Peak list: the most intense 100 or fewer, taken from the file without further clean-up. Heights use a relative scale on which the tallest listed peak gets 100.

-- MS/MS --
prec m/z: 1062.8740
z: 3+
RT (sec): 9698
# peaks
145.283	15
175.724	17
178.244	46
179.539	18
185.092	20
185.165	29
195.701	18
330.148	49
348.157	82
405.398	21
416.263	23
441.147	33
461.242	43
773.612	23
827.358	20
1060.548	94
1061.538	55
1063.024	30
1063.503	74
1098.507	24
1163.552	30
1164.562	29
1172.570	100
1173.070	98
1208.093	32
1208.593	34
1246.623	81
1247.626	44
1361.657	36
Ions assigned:
  416.263 y3 +LQR
  1060.548 y9
  1246.623 y10 +W
  1361.657 y11 +D
  1172.570 y20 2+
  1208.093 y21 2+ +A
  1163.552 y20-H2O 2+
  185.165 a2
  185.092 int PS
  330.148 int PSY-H2O
  348.157 int PSY
  461.242 int LPSY
  1173.070 y20 2+ isotope
  1208.593 y21 2+ isotope
  1247.626 y10 isotope
Top candidate: VLPSYIVAPGFQAHTLMDWPGVEFDLQR
Match probability: 60%
Observed mass: 3185.600 Da

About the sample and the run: The sample originates from Caenorhabditis elegans. The sample: material: whole body; genotype: wild type; treatment: Pseudomonas lurida MYb11; time: 12 h post L4 (young adult); medium: peptone-free medium plates. Cleavage enzyme: trypsin. Fragmentation: HCD; instrument: Orbitrap Fusion Lumos.